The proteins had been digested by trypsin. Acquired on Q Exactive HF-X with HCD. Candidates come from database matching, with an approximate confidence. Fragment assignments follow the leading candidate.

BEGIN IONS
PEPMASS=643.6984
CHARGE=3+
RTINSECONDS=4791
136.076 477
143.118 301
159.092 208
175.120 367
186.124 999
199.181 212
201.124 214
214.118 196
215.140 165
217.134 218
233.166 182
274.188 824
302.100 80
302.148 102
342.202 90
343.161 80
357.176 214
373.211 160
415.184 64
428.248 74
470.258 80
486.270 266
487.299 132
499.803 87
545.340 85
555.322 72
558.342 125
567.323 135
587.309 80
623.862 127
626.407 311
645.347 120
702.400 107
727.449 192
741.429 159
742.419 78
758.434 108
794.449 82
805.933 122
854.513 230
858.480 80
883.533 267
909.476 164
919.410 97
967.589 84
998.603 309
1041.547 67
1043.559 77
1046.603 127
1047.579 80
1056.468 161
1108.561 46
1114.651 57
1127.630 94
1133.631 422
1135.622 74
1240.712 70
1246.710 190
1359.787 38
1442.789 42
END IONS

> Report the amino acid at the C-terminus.
R = arginine.

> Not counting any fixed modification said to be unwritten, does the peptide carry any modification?
Nope.

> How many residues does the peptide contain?
It contains 17 residues.

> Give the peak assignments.
175.120: y1
274.188: y2
486.270: y4
727.449: y6
883.533: y8
1046.603: y9
1133.631: y10
567.323: y10(2+)
1246.710: y11
623.862: y11(2+)
1359.787: y12
794.449: y14(2+)
858.480: y15(2+)
214.118: b2
186.124: a2
201.124: internal IS
342.202: internal DLL
343.161: internal VQD
357.176: internal QDL
470.258: internal QDLL
136.076: Y immonium

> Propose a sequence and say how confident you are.
NVQDLLISYGVLKPDVR
Match probability: 99%
Other candidates: nothing close

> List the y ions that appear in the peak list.
y1, y2, y4, y6, y8, y9, y10, y11, y12, y14 and y15.

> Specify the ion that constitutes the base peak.
m/z 186.124 corresponds to a2, i.e. the first 2 residues (NV), charge 1+, minus CO.

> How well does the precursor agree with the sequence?
Error in ppm: +0.1 (calculated m/z 643.6983).